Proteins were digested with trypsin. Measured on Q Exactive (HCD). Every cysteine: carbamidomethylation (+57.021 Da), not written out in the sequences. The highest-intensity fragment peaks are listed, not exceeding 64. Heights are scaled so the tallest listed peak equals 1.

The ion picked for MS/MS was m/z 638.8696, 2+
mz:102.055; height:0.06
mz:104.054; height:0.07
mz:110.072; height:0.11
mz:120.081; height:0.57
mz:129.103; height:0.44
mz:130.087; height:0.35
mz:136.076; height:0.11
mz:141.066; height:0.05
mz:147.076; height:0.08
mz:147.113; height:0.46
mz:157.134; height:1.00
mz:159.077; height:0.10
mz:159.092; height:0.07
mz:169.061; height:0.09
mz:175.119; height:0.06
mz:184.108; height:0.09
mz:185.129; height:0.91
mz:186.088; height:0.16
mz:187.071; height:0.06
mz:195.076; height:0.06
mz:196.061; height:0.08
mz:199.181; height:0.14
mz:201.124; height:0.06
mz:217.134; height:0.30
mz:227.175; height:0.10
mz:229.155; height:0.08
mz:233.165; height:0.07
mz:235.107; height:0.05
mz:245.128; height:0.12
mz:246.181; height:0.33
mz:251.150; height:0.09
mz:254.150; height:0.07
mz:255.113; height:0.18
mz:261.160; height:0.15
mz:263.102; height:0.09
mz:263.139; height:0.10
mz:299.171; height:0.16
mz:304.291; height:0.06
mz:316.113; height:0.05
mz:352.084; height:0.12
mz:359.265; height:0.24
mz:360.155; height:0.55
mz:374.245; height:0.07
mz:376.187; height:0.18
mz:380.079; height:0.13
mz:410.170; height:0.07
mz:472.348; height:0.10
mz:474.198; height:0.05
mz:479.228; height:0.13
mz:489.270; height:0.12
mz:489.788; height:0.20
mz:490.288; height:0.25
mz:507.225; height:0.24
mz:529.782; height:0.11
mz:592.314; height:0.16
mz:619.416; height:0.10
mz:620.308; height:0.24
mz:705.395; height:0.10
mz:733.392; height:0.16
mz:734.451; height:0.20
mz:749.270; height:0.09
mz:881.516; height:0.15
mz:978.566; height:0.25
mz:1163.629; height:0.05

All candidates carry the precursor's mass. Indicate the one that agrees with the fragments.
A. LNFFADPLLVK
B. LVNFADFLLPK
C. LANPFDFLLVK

C: LANPFDFLLVK.

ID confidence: almost certain
Labelled peaks: 157.134 = a2, 185.129 = b2, 120.081 = immonium F, 360.155 = PFD internal, 147.113 = y1, 129.103 = y1-H2O, 130.087 = y1-NH3, 246.181 = y2, 217.134 = PF-CO internal, 978.566 = y8, 507.225 = PFDF internal, 620.308 = PFDFL internal, 359.265 = y3, 734.451 = y6, 489.788 = y8^2, 376.187 = DFL internal, 299.171 = b3, 733.392 = PFDFLL internal, 186.088 = AN internal, 881.516 = y7, 261.160 = FL internal, 199.181 = LL-CO internal, 245.128 = PF internal, 489.270 = DFLL internal, 472.348 = y4, 619.416 = y5, 227.175 = LL internal, 263.102 = FD internal, 229.155 = y2-NH3, 374.245 = FLL internal, 233.165 = FL-CO internal, 410.170 = FDF internal, 235.107 = FD-CO internal, 474.198 = NPFD internal